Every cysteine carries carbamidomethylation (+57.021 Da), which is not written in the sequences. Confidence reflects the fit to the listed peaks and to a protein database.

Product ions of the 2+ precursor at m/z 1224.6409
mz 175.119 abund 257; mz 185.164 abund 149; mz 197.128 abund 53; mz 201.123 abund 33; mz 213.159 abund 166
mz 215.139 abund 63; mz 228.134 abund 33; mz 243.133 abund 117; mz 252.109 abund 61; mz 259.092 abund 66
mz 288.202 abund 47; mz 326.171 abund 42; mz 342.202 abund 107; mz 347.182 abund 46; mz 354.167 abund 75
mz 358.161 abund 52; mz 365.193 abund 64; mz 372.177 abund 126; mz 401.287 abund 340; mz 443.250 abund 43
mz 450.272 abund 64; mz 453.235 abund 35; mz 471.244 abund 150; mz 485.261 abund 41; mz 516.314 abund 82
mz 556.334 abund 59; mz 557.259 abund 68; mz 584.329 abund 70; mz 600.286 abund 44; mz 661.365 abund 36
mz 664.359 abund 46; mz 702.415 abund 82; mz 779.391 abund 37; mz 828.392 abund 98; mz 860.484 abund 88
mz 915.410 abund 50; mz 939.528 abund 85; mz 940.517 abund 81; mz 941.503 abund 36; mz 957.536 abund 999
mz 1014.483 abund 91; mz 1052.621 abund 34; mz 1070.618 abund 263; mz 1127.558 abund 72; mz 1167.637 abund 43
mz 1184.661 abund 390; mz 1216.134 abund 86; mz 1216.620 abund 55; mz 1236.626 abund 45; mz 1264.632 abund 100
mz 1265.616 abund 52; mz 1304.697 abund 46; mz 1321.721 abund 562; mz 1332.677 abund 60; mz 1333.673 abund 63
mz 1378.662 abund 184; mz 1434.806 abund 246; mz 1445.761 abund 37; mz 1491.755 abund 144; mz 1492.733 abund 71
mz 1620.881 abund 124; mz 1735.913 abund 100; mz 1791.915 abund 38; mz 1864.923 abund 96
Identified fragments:
- 175.119: y1+ +R
- 288.202: y2+ +L
- 401.287: y3+ +I
- 516.314: y4+ +D
- 702.415: y6+ +SV
- 860.484: y8+ +GT
- 957.536: y9+ +P
- 1070.618: y10+ +L
- 1184.661: y11+ +N
- 1321.721: y12+ +H
- 661.365: y12++
- 1434.806: y13+ +L
- 1620.881: y14+ +W
- 1735.913: y15+ +D
- 213.159: b2+ +VL
- 342.202: b3+ +E
- 471.244: b4+ +E
- 584.329: b5+ +L
- 828.392: b7+ +ED
- 1014.483: b8+ +W
- 1127.558: b9+ +L
- 1264.632: b10+ +H
- 1378.662: b11+ +N
- 1491.755: b12+ +L
- 939.528: y9-H2O+
- 940.517: y9-NH3+
- 1167.637: y11-NH3+
- 1304.697: y12-NH3+
- 453.235: b4-H2O+
- 185.164: a2+
- 443.250: a4+
- 556.334: a5+
- 1236.626: a10+
- 1216.134: p-NH3++
- 215.139: int LE-CO
- 228.134: int NL
- 243.133: int LE
- 252.109: int HN
- 259.092: int EE
- 354.167: int LEE-H2O
- 358.161: int LED
- 365.193: int LHN
- 372.177: int LEE
- 485.261: int LEEL
- 557.259: int PGTSVD
Possible sequences:
1. VLEELEDWLHNLPGTSVDILR | high
Molecular formula: C110H174N28O35; Theoretical neutral mass: 2447.2696 Da; Share of listed intensity explained: 87%; Protein's organism: Escherichia coli; Measured neutral mass: 2447.267 Da; Stretches of unproven order: V1-L2, G14-T15, S16-V17

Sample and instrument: Derived from Escherichia coli. Proteins were digested with trypsin. Run on Q Exactive, fragmented with HCD.